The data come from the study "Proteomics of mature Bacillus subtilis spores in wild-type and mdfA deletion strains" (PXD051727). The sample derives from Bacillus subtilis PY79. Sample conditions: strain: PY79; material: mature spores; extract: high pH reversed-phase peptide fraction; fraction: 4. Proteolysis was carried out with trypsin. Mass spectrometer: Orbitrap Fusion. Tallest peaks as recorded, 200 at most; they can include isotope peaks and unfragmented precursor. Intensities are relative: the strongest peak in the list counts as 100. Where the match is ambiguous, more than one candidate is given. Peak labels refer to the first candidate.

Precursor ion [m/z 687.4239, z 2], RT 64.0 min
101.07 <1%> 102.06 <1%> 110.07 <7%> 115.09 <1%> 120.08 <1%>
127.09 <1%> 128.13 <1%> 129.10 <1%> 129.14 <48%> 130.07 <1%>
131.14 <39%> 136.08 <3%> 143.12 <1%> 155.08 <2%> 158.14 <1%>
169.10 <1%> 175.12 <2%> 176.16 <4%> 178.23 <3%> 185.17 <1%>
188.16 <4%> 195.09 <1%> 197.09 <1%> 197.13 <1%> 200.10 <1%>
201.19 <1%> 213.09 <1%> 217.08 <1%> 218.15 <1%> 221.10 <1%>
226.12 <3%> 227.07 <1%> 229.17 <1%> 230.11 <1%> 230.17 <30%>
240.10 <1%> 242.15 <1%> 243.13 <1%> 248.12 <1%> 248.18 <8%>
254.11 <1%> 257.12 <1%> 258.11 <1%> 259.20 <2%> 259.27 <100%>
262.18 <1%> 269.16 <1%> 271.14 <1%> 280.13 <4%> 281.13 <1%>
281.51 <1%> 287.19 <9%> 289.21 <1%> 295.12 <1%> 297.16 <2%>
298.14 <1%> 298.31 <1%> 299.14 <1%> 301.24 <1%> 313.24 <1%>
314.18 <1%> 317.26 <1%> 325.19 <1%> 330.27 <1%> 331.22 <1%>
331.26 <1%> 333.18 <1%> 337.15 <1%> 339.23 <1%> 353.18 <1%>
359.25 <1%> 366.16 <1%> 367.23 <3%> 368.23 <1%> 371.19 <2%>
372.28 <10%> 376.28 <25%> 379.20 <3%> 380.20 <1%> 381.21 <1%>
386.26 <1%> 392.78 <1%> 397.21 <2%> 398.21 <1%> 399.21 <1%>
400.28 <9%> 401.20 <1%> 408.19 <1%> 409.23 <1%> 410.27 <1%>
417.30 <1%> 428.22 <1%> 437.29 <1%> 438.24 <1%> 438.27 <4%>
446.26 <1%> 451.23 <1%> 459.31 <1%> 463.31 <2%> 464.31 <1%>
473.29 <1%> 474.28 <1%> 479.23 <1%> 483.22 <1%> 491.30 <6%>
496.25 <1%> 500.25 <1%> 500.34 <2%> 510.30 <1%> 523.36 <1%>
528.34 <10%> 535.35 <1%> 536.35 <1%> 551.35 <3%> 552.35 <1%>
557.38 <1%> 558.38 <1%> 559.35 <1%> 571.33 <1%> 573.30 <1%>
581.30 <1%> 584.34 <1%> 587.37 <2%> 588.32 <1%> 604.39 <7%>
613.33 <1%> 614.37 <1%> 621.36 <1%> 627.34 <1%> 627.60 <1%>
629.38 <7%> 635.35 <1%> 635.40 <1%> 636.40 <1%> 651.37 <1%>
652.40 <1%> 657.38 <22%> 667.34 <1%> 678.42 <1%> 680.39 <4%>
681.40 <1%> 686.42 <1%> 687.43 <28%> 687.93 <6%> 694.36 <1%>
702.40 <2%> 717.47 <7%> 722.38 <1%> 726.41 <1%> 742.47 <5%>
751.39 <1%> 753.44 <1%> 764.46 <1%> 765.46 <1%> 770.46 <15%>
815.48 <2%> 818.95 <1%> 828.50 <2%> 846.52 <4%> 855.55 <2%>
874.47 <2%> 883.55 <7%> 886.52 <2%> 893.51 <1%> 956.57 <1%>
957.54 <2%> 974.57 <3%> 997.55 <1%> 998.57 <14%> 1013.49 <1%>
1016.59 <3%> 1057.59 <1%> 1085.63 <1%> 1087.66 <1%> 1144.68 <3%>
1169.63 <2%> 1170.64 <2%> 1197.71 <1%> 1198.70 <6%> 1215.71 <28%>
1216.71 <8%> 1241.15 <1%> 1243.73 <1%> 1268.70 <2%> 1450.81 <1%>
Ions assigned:
376.28 y1 +K[TMT6plex]
491.30 y2 +D
604.39 y3 +I
717.47 y4 +L
846.52 y5 +E
974.57 y6 +Q
1087.66 y7 +I
287.19 b1 +[TMT6plex]-G
400.28 b2 +I
528.34 b3 +Q
657.38 b4 +E
770.46 b5 +L
883.55 b6 +I
998.57 b7 +D
359.25 y1-NH3
473.29 y2-H2O
474.28 y2-NH3
828.50 y5-H2O
956.57 y6-H2O
957.54 y6-NH3
753.44 b5-NH3
259.20 a1
372.28 a2
500.34 a3
629.38 a4
742.47 a5
855.55 a6
678.42 p-H2O(2+)
687.43 p(2+)
353.18 internal IQE-H2O
371.19 internal IQE
101.07 Q immonium
102.06 E immonium
230.17 whole tag
128.13 reporter
129.14 reporter
131.14 reporter
687.93 p(2+) isotope
Candidate: [TMT6plex]-GIQELIDK[TMT6plex] [0.99]
Mods: a TMT 6/10/11-plex tag on the N-terminus and a TMT 6/10/11-plex tag on K8 | Calculated monoisotopic mass: 1372.8332 Da | Intensity explained: 53% | Backbone bonds with an ion: 7 of 7 | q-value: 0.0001 | Protein's organism: Bacillus subtilis | Observed mass: 1372.833 Da